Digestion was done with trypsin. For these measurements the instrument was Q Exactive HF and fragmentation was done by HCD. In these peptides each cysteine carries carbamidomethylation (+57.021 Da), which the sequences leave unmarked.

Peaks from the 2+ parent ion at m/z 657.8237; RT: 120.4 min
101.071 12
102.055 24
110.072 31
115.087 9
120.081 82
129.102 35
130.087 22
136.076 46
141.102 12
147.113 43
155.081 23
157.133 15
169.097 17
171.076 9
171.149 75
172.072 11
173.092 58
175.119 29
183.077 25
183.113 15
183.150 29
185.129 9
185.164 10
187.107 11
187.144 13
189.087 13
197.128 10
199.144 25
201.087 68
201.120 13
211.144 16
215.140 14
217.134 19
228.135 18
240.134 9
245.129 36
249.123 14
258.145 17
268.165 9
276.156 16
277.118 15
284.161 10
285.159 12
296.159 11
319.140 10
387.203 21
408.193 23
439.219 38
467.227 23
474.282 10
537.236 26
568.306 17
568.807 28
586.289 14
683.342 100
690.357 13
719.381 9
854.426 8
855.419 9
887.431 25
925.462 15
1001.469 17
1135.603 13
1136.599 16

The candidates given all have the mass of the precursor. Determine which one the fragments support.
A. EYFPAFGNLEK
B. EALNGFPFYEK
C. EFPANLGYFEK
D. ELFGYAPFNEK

Choice B, EALNGFPFYEK. Number of matched b and y ions: 3 for A, 8 for B, 4 for C and 3 for D.

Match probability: 99%
Assignments: y1 at 147.113 | y2 at 276.156 | y3 at 439.219 | y4 at 586.289 | y5 at 683.342 | y7 at 887.431 | y8 at 1001.469 | b2 at 201.087 | y1-H2O at 129.102 | y1-NH3 at 130.087 | y2-H2O at 258.145 | b2-H2O at 183.077 | b3-H2O at 296.159 | b5-H2O at 467.227 | a1 at 102.055 | a2 at 173.092 | internal AL-CO at 157.133 | internal NG at 172.072 | internal AL at 185.129 | internal FP-CO at 217.134 | internal LN at 228.135 | internal FP at 245.129 | internal NGF at 319.140 | internal PFY at 408.193 | internal PFYE at 537.236 | immonium F at 120.081 | immonium Y at 136.076